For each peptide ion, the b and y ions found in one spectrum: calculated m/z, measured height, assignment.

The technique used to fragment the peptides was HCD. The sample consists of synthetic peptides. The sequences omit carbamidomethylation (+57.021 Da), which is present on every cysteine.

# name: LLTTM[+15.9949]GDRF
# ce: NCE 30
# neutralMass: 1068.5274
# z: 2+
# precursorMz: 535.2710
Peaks
166.086 <4.00> y1, 227.175 <43.99> b2, 321.139 <4.00> y5(2+)
322.187 <7.00> y2, 328.223 <8.00> b3, 371.663 <11.00> y6(2+)
422.187 <17.00> y7(2+), 437.214 <2.00> y3, 452.731 <3.00> b8(2+)
478.729 <5.00> y8(2+), 494.236 <18.99> y4, 641.271 <27.00> y5
742.319 <32.01> y6, 843.367 <100.00> y7, 956.451 <12.00> y8

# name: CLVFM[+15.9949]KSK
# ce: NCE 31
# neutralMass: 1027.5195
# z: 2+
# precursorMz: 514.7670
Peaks
147.113 <12.00> y1, 234.145 <12.00> y2, 274.122 <81.98> b2
328.675 <3.00> y5(2+), 362.240 <13.00> y3, 373.190 <32.01> b3
378.210 <7.00> y6(2+), 434.752 <6.00> y7(2+), 509.275 <16.00> y4
520.259 <1.00> b4, 656.344 <72.02> y5, 667.294 <1.00> b5
755.412 <100.00> y6, 868.496 <11.00> y7, 882.421 <4.00> b7

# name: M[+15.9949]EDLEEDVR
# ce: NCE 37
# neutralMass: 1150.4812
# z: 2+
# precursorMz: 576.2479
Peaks
175.119 <17.00> y1, 274.187 <100.00> y2, 277.085 <12.00> b2
389.214 <7.00> y3, 392.112 <15.00> b3, 518.257 <14.00> y4
647.299 <21.00> y5, 760.384 <21.00> y6, 875.411 <21.00> y7
1004.453 <6.00> y8

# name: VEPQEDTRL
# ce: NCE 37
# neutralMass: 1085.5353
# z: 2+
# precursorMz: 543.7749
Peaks
229.118 <20.00> b2, 288.203 <3.00> y2, 381.193 <1.00> y6(2+)
389.251 <77.98> y3, 429.719 <75.00> y7(2+), 504.278 <16.00> y4
633.320 <58.98> y5, 761.379 <68.02> y6, 858.432 <100.00> y7
987.474 <2.00> y8

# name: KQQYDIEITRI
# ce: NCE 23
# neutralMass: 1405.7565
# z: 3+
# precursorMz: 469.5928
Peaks
132.102 <4.00> y1, 251.671 <12.00> y4(2+), 257.161 <2.00> b2
288.203 <10.00> y2, 316.192 <4.00> y5(2+), 332.158 <18.99> b5(2+)
372.734 <8.00> y6(2+), 385.219 <10.00> b3, 388.701 <4.00> b6(2+)
389.251 <50.00> y3, 453.222 <6.00> b7(2+), 502.335 <98.00> y4
511.779 <1.00> y8(2+), 548.283 <7.00> b4, 631.377 <83.98> y5
638.338 <5.00> b10(2+), 663.310 <100.00> b5, 744.461 <9.00> y6
776.394 <40.99> b6, 859.488 <1.00> y7, 905.436 <20.00> b7

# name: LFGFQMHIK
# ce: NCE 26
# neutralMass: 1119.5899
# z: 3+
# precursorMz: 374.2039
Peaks
147.113 <41.99> y1, 260.197 <38.99> y2, 261.160 <16.00> b2
328.681 <11.00> y5(2+), 397.256 <45.00> y3, 402.215 <39.99> y6(2+)
430.726 <64.99> y7(2+), 504.260 <41.99> y8(2+), 528.296 <83.01> y4
656.355 <100.00> y5, 803.423 <36.01> y6, 860.445 <75.98> y7

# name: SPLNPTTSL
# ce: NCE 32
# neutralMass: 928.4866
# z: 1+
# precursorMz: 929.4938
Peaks
185.092 <9.00> b2, 219.134 <7.00> y2, 298.176 <21.00> b3
320.182 <11.00> y3, 412.219 <68.02> b4, 421.229 <10.00> y4
518.282 <100.00> y5, 610.320 <11.00> b6, 632.325 <13.00> y6

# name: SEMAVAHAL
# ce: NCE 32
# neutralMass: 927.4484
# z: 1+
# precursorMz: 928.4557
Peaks
217.082 <18.01> b2, 340.198 <100.00> y3, 348.122 <52.00> b3
411.235 <42.99> y4, 419.159 <62.01> b4, 510.303 <12.00> y5
518.228 <29.00> b5, 589.265 <23.00> b6, 726.324 <66.99> b7
797.361 <52.00> b8

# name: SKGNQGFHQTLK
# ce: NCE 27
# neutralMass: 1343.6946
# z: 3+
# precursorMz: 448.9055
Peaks
147.113 <18.42> y1, 216.134 <11.84> b2, 260.197 <2.63> y2
313.685 <6.58> y5(2+), 361.245 <3.95> y3, 415.730 <3.95> y7(2+)
479.759 <3.95> y8(2+), 489.303 <7.89> y4, 492.736 <5.26> b9(2+)
536.780 <6.58> y9(2+), 543.260 <13.16> b10(2+), 565.291 <100.00> y10(2+)
572.279 <6.58> b6, 599.802 <6.58> b11(2+), 626.362 <11.84> y5
629.339 <5.26> y11(2+), 719.347 <2.63> b7, 773.430 <2.63> y6
830.452 <11.84> y7, 856.406 <1.32> b8, 984.465 <1.32> b9

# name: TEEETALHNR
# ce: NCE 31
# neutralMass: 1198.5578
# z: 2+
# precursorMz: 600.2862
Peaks
175.119 <29.00> y1, 231.098 <81.98> b2, 289.162 <28.00> y2
356.198 <7.00> y6(2+), 360.140 <28.00> b3, 420.720 <13.00> y7(2+)
426.221 <40.99> y3, 485.241 <36.01> y8(2+), 489.183 <10.00> b4
539.305 <37.99> y4, 549.762 <17.00> y9(2+), 610.342 <42.99> y5
711.390 <72.02> y6, 840.432 <54.00> y7, 969.475 <100.00> y8

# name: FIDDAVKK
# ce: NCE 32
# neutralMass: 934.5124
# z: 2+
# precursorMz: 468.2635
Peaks
147.113 <6.00> y1, 261.160 <10.00> b2, 275.208 <26.00> y2
374.276 <4.00> y3, 376.187 <2.00> b3, 394.729 <6.00> y7(2+)
445.313 <11.00> y4, 560.340 <15.00> y5, 675.367 <100.00> y6
788.451 <28.00> y7

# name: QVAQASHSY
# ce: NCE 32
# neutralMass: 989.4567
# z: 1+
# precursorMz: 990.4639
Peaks
228.134 <13.00> b2, 299.171 <20.00> b3, 406.172 <100.00> y3
427.230 <14.00> b4, 493.204 <58.98> y4, 498.267 <13.00> b5
564.241 <49.00> y5, 692.300 <12.00> y6, 722.358 <28.00> b7
763.337 <45.00> y7, 809.390 <30.00> b8

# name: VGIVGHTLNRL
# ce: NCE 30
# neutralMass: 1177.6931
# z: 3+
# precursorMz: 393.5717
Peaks
132.102 <60.99> y1, 157.097 <20.00> b2, 270.181 <17.00> b3
377.222 <47.00> y6(2+), 402.246 <17.00> y3, 405.733 <52.98> y7(2+)
426.271 <22.00> b5, 446.256 <37.01> b9(2+), 455.267 <75.98> y8(2+)
511.809 <13.00> y9(2+), 515.330 <34.01> y4, 540.320 <100.00> y10(2+)
616.378 <98.00> y5, 664.378 <17.00> b7, 753.437 <29.00> y6
810.458 <87.99> y7, 909.526 <30.00> y8